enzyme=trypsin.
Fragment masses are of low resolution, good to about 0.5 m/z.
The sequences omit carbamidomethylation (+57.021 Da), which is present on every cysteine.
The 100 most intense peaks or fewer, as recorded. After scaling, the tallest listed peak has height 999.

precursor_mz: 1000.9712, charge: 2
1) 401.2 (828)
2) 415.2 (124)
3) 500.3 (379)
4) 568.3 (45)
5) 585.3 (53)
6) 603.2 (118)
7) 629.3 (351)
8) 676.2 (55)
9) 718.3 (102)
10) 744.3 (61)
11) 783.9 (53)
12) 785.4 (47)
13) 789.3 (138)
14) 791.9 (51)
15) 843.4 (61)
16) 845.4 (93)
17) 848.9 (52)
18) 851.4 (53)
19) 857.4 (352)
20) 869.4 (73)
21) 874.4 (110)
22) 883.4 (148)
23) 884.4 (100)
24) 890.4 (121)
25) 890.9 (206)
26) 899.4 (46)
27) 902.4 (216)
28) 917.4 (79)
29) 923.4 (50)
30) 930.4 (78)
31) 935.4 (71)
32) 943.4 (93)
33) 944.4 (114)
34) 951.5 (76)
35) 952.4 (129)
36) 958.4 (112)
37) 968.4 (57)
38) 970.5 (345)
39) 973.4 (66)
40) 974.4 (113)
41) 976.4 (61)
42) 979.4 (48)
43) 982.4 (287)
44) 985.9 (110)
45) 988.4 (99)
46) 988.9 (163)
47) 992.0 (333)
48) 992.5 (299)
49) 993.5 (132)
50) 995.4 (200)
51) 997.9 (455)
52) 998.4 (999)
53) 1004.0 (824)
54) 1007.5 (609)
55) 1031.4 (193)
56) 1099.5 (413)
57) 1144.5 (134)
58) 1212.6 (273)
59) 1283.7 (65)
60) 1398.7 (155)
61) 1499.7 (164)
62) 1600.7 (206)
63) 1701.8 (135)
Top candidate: IWDSTDALELK[+100.0160]EVPER - good, 90%
Mods: succinylation on K11; Precursor mass error: -23.0 ppm; Matched intensity: 47%; Neutral mass: 1999.928 Da
Fragment assignments:
- y_3, 401.2
- y_8, 1099.5
- y_4, 500.3
- y_6, 857.4
- y_5, 629.3
- y_7, 970.5
- parent-H2O²⁺, 992.0
- y_9, 1212.6
- b_8, 902.4
- b_13, 1600.7
- b_9, 1031.4
- y_12, 1499.7
- y_11, 1398.7
- b_7, 789.3
- y_14, 1701.8
- b_10, 1144.5
- y_7-H2O, 952.4
- b_3, 415.2
- b_5, 603.2
- y_15²⁺, 944.4
- a_8, 874.4
- b_6, 718.3
- y_15-H2O²⁺, 935.4
- y_10, 1283.7
- b_5-H2O, 585.3
- y_14²⁺, 851.4